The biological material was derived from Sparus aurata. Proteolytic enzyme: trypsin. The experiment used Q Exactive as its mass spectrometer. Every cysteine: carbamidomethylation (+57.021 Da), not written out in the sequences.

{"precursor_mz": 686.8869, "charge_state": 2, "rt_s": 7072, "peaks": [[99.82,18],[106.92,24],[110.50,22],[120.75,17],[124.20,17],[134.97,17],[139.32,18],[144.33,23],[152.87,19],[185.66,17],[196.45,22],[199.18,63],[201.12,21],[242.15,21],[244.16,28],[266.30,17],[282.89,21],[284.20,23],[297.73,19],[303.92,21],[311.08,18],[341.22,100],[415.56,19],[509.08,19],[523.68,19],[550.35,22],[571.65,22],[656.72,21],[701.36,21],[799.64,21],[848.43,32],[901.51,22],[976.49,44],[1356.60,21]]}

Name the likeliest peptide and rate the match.
IGLIQFCLSPPK
Posterior probability: 0.99

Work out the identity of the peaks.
[(341.22, "y(3)"), (976.49, "y(8)"), (848.43, "y(7)"), (244.16, "y(2)"), (284.20, "b(3)"), (701.36, "y(6)")]

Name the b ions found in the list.
b3.